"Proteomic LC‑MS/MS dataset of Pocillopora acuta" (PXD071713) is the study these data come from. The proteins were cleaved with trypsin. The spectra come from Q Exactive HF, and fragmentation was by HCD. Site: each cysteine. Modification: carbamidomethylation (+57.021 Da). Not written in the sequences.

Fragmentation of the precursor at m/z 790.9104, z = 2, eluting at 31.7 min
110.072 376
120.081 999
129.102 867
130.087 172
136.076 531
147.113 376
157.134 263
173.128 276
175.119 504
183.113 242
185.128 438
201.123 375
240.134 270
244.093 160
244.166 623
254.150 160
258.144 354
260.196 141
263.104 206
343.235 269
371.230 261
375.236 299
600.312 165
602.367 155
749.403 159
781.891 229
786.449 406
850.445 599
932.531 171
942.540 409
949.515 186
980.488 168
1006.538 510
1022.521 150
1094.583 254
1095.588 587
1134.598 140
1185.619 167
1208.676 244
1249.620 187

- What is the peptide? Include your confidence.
  LAFDQGVTM[Oxidation]NITVR
Probability correct: 0.99
Other candidates: none in contention

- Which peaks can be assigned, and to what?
  immonium F at 120.081, a2 at 157.134, y1 at 175.119, b2 at 185.128, GVT-H2O internal at 240.134, GVT internal at 258.144, y3 at 375.236, y5 at 602.367, y6 at 749.403, y7-CH4SO at 786.449, y7 at 850.445, y9-CH4SO at 942.540, y8 at 949.515, y9 at 1006.538, y10 at 1134.598, y11-CH4SO at 1185.619, y11 at 1249.620

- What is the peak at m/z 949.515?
  The signal at m/z 949.515 is annotated y8: the last 8 residues (VTMNITVR), charge 1+.

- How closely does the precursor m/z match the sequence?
  Compared with the calculated m/z (790.9087), the error amounts to +2.2 ppm.